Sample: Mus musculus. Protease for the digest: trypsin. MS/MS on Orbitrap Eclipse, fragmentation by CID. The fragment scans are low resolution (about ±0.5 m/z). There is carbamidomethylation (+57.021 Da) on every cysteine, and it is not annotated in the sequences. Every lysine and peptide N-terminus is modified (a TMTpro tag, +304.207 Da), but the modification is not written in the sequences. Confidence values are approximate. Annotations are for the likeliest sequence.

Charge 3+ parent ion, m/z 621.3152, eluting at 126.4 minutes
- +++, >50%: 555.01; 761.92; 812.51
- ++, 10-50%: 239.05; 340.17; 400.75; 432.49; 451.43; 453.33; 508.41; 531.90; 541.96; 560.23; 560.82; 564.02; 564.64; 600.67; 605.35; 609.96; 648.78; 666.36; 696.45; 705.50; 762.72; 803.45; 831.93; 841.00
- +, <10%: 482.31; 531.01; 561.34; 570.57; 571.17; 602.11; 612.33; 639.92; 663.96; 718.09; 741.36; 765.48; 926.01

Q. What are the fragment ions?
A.
239.05	y2
340.17	y3
453.33	y4
400.75	b5^2+
531.90	b7^2+
605.35	b8^2+
648.78	b9^2+
705.50	b10^2+
761.92	b11^2+
812.51	b12^2+
841.00	b13^2+
639.92	b9-18^2+
696.45	b10-18^2+
803.45	b12-18^2+
831.93	b13-18^2+

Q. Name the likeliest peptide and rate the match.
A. HGGEDYVFSLLTGY 99%

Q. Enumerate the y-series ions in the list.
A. y2, y3 and y4.

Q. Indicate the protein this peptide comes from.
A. Cytochrome c1, heme protein, mitochondrial (Cyc1, Q9D0M3), residues 205 to 218.

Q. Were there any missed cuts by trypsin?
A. Missed sites: 0.

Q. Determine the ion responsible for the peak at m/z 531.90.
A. It is b7^2+ at m/z 531.90: the first 7 residues (HGGEDYV), charge 2+.